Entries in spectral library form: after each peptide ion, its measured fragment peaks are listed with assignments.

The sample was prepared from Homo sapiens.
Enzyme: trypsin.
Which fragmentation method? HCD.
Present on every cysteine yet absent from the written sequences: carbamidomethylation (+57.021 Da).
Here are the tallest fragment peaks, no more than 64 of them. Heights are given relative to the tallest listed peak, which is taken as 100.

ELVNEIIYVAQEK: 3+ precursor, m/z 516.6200
159.0916,100
120.0811,96
129.1024,86 "y(1)-H2O"
136.0757,80 "imm Y"
175.1193,57
110.0716,47
475.2522,41 "y(4)"
130.0655,40 "y(2)-NH3++"
183.1128,38
451.2291,37
147.1128,36 "y(1)"
102.0553,34 "a(1)"
130.0868,30 "y(1)-NH3"
215.1389,27 "a(2)"
244.0926,26
737.3774,24 "y(6)"
564.3116,23
241.0813,23
199.1806,22
159.0766,21
574.3167,21 "y(5)"
197.1286,20
101.0714,19 "imm Q"
567.2764,19 "b(5)-H2O"
367.2446,17
220.1306,17
235.1438,17
243.1344,17 "b(2)"
258.1452,15 "y(2)-H2O"
158.0935,15
201.1234,15
132.0809,15
288.2025,15
170.0601,14
259.0922,14
173.1283,14
214.1186,14
200.1026,14
304.1617,13
187.1437,13
185.1650,13
480.3305,13
452.3347,13
387.1878,13 "y(3)-NH3"
157.1334,12
357.1765,12 "NEI internal"
693.3578,12
233.1653,12
211.1076,12
170.1178,11
171.1496,11
276.1527,8 "y(2)"
303.2436,7
444.1991,7
183.1491,7
213.1593,7
244.1659,7
986.5464,7
675.3563,7
340.1487,7
143.1174,6
226.0819,6
329.1459,6 "AQE internal"
214.0980,6
How sure: probable, 90%